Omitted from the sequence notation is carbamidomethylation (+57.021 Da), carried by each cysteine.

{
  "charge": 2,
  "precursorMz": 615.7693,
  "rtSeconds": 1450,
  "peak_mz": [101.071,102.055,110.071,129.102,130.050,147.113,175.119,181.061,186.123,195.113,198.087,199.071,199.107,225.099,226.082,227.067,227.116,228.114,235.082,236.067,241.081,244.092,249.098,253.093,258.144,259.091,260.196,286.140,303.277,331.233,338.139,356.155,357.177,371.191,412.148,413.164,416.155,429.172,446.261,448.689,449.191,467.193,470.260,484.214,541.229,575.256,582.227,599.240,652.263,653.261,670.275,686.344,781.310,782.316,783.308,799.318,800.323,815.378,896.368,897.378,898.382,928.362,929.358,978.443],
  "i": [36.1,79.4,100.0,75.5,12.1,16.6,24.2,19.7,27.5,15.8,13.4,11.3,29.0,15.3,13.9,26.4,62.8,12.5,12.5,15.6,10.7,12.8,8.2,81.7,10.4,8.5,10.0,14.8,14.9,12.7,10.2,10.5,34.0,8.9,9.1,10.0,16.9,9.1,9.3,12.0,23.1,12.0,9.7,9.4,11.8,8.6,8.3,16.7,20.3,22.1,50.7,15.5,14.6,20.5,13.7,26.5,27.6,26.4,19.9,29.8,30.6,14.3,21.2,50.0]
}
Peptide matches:
1) DHYEATAMHR - 90%
PTMs: none
Theoretical neutral mass: 1229.5248 Da
Error: -0.6 ppm
Cleavages seen: 4 of 9
Protein match: 26S proteasome non-ATPase regulatory subunit 10 (PSMD10, O75832)
Position in protein: 136-145
Observed mass: 1229.524 Da
Stretches of unproven order: D1-H2, A5-H9
Ions assigned: 102.055 is Imm-E; 110.071 is Imm-H; 175.119 is y1; 225.099 is a2; 235.082 is b2-H2O; 253.093 is b2; 416.155 is b3; 686.344 is y6; 815.378 is y7; 978.443 is y8

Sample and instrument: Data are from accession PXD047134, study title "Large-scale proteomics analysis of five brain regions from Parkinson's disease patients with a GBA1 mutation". The sample was sourced from Homo sapiens. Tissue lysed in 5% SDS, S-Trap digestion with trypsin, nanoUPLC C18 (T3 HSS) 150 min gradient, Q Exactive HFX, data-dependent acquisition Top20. Sample conditions: material: brain tissue; clinical group: idiopathic Parkinson's disease. Enzymatic digestion was performed using trypsin. Precursors were fragmented using HCD.